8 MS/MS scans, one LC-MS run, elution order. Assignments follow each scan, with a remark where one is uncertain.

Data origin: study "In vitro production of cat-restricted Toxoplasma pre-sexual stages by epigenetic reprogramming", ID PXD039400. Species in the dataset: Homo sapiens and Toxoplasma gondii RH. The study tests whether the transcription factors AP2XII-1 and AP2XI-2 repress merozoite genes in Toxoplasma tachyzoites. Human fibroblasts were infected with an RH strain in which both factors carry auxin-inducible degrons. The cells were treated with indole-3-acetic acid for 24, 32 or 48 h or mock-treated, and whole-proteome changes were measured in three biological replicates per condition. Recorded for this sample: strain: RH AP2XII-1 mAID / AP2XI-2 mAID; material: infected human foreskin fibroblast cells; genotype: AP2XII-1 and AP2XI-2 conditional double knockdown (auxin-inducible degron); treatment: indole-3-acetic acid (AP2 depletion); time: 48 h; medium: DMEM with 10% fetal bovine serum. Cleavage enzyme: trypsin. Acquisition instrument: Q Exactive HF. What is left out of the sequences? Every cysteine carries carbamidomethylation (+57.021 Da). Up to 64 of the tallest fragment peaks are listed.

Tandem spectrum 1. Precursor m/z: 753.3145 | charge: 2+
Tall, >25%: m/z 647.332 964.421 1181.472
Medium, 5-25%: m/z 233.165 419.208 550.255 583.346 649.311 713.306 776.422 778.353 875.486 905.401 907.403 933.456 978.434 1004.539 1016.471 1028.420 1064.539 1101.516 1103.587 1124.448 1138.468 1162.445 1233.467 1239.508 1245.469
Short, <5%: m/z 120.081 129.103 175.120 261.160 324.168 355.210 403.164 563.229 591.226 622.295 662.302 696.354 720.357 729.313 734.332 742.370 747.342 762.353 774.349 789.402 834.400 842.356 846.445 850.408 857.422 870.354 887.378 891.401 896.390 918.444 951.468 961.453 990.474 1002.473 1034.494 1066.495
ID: FIGCGEEYMPM[+15.9949]R
How sure: 90%
Share of listed intensity explained: 50%; Bond coverage: 7 of 11; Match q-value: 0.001; Protein's organism: Toxoplasma gondii; Observed mass: 1504.614 Da
Marked peaks: 120.081 -> imm(F) | 175.120 -> y1+ | 233.165 -> a2+ | 261.160 -> b2+ | 355.210 -> y3-CH4SO+ | 419.208 -> y3+ | 550.255 -> y4+ | 649.311 -> y5-CH4SO+ | 713.306 -> y5+ | 778.353 -> y6-CH4SO+ | 842.356 -> y6+ | 907.403 -> y7-CH4SO+ | 964.421 -> y8-CH4SO+ | 1028.420 -> y8+ | 1124.448 -> y9-CH4SO+ | 1181.472 -> y10-CH4SO+ | 1245.469 -> y10+

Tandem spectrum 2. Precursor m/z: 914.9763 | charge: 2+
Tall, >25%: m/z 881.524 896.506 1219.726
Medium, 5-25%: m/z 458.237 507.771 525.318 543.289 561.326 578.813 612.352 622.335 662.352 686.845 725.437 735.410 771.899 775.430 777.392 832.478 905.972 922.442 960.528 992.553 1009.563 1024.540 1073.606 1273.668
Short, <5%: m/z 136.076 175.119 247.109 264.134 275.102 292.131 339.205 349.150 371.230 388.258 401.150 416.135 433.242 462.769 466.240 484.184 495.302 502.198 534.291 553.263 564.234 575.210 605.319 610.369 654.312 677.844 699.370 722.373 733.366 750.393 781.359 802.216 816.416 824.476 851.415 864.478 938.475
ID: QYGCTPLQGVLSHQLK
How sure: 99%
Share of listed intensity explained: 41%; Bond coverage: 8 of 15; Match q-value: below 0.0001; Protein's organism: Toxoplasma gondii; Observed mass: 1827.938 Da
Marked peaks: 136.076 -> imm(Y) | 264.134 -> a2+ | 275.102 -> b2-NH3+ | 292.131 -> b2+ | 339.205 -> int PLQ | 349.150 -> b3+ | 371.230 -> y3-NH3+ | 388.258 -> y3+ | 525.318 -> y4+ | 610.369 -> y11++ | 612.352 -> y5+ | 725.437 -> y6+ | 881.524 -> y8+ | 905.972 -> precursor-H2O++ | 992.553 -> y9-NH3+ | 1219.726 -> y11+
Probable second peptide in the scan: HRPVAPPCVAASEVAQGEILGATGGATK [z=3] - 433.242 -> y5+ | 534.291 -> y6+ | 561.326 -> b5+ | 662.352 -> y8+ | 775.430 -> y9+

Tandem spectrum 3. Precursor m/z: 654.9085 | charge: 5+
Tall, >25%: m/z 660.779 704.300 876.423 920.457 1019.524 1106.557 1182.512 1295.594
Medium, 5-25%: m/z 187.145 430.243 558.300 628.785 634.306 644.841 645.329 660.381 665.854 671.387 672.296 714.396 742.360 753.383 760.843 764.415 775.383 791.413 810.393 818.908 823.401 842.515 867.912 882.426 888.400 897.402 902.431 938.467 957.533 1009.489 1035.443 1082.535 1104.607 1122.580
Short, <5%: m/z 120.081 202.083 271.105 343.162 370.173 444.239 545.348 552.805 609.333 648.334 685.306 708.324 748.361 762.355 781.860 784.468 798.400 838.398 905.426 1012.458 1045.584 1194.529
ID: M[+15.9949]PGYFIKDDEEHFSNNPEFDTDRIPIK
How sure: 60%
Competing matches: something unlisted 40%
Observed mass: 3269.506 Da
Marked peaks: 120.081 -> imm(F) | 444.239 -> y11+++ | 552.805 -> y9++ | 665.854 -> y11++ | 823.401 -> y14++ | 842.515 -> y7+ | 957.533 -> y8+ | 1009.489 -> y25+++ | 1104.607 -> y9+ | 1194.529 -> b10-H2O+

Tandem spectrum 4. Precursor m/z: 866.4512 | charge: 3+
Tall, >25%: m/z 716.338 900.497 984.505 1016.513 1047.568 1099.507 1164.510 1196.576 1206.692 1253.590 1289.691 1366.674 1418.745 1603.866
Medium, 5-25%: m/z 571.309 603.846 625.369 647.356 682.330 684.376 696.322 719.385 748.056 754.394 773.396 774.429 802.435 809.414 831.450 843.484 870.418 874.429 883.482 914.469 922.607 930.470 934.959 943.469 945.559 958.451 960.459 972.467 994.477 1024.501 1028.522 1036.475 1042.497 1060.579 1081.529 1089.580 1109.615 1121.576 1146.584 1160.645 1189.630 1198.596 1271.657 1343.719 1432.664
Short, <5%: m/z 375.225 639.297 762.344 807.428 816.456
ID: LGAGGPLGM[+15.9949]SHPYHPGSNLLHLLDK
How sure: 90%
Share of listed intensity explained: 30%; Bond coverage: 9 of 24; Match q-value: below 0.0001; Protein's organism: Toxoplasma gondii; Observed mass: 2596.332 Da
Marked peaks: 375.225 -> y3+ | 603.846 -> y11++ | 625.369 -> y5+ | 639.297 -> int PLGM[+15.9949]SH | 696.322 -> b14++ | 802.435 -> y14++ | 914.469 -> y16++ | 984.505 -> y18-CH4SO++ | 994.477 -> b11+ | 1016.513 -> y18++ | 1089.580 -> y20-CH4SO++ | 1109.615 -> y10+ | 1121.576 -> y20++ | 1206.692 -> y11+ | 1343.719 -> y12+ | 1603.866 -> y14+
Probable second peptide in the scan: IAKEEIFGPVQQIMK [z=2] - 571.309 -> b5+ | 647.356 -> y5+ | 900.497 -> y8+ | 1047.568 -> y9+ | 1160.645 -> y10+ | 1289.691 -> y11+ | 1418.745 -> y12+

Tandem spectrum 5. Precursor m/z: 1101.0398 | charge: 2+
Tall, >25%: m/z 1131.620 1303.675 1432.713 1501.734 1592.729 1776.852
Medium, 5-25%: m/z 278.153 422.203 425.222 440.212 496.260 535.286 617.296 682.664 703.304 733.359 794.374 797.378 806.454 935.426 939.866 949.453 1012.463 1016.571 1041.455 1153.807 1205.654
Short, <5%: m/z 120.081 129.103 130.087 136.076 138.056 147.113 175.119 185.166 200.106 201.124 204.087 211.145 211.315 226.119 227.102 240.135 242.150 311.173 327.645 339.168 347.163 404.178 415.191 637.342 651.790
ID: [-17.0265]-QAGVTLPRPLDGDECIAFMK
How sure: 99%
Share of listed intensity explained: 69%; Bond coverage: 11 of 19; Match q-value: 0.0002; Protein's organism: Toxoplasma gondii; Observed mass: 2200.065 Da
Marked peaks: 120.081 -> imm(F) | 129.103 -> y1-H2O+ | 130.087 -> y1-NH3+ | 147.113 -> y1+ | 201.124 -> int VT | 211.145 -> int LP | 278.153 -> y2+ | 311.173 -> a4+ | 339.168 -> b4+ | 422.203 -> b5-H2O+ | 425.222 -> y3+ | 440.212 -> b5+ | 496.260 -> y4+ | 535.286 -> b6-H2O+ | 806.454 -> b8+ | 1131.620 -> b11+ | 1303.675 -> b13+ | 1432.713 -> b14+ | 1592.729 -> b15+ | 1776.852 -> b17+

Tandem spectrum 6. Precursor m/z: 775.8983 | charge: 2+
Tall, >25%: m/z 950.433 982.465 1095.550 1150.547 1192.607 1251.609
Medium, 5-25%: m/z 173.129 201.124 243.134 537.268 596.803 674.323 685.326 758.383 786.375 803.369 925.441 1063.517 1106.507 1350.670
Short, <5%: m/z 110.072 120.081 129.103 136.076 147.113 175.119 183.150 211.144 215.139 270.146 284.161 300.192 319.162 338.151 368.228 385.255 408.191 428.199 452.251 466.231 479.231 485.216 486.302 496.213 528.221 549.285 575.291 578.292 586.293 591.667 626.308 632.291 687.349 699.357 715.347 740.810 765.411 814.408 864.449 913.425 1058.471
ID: SLVTSLFEHAFGDK
How sure: 99%
Share of listed intensity explained: 42%; Bond coverage: 11 of 13; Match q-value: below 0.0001; Protein's organism: Toxoplasma gondii; Observed mass: 1549.782 Da
Marked peaks: 110.072 -> imm(H) | 120.081 -> imm(F) | 129.103 -> y1-H2O+ | 147.113 -> y1+ | 173.129 -> a2+ | 201.124 -> b2+ | 300.192 -> b3+ | 319.162 -> y3+ | 466.231 -> y4+ | 485.216 -> int FEHA | 537.268 -> y5+ | 626.308 -> y11++ | 674.323 -> y6+ | 803.369 -> y7+ | 950.433 -> y8+ | 1063.517 -> y9+ | 1150.547 -> y10+ | 1251.609 -> y11+ | 1350.670 -> y12+

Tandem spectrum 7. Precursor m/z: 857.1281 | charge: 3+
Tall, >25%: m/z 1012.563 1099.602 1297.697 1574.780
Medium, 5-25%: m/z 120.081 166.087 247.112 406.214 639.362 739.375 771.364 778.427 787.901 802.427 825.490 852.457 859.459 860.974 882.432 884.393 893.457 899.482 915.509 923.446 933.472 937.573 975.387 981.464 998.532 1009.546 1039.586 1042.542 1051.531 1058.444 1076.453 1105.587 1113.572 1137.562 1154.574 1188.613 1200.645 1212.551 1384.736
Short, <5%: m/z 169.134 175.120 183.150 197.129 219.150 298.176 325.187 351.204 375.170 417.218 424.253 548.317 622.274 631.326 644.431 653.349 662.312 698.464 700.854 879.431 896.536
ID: VM[+15.9949]IGAPVTPLPIHLM[+15.9949]DLSFVCVK
How sure: 90%
Share of listed intensity explained: 14%; Bond coverage: 7 of 22; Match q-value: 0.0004; Protein's organism: Toxoplasma gondii; Observed mass: 2568.362 Da
Marked peaks: 120.081 -> imm(F) | 247.112 -> b2+ | 406.214 -> y3+ | 417.218 -> b4+ | 424.253 -> b5-CH4SO+ | 739.375 -> y6+ | 787.901 -> y13++ | 852.457 -> y7+ | 859.459 -> b16++ | 1105.587 -> y20++ | 1574.780 -> y13+

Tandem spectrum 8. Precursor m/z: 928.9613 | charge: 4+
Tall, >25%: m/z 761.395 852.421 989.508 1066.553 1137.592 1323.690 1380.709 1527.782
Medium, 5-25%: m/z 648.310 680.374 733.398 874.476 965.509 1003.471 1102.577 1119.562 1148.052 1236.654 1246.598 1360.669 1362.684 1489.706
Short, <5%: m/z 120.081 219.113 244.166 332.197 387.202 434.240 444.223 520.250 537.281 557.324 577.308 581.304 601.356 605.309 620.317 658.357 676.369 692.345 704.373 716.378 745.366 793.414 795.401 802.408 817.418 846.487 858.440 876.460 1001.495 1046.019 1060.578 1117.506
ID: RSEFQLIDLSDDGFCTLLLENGETKDDLMLPK
How sure: 90%
Share of listed intensity explained: 34%; Bond coverage: 12 of 31; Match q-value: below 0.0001; Protein's organism: Toxoplasma gondii; Observed mass: 3711.816 Da
Marked peaks: 120.081 -> imm(F) | 244.166 -> y2+ | 520.250 -> b4+ | 620.317 -> a5+ | 648.310 -> b5+ | 733.398 -> a6+ | 745.366 -> y13++ | 761.395 -> b6+ | 846.487 -> a7+ | 858.440 -> y15++ | 874.476 -> b7+ | 965.509 -> y17++ | 989.508 -> b8+ | 1060.578 -> y9+ | 1102.577 -> b9+ | 1360.669 -> y12+ | 1362.684 -> y24++ | 1489.706 -> y13+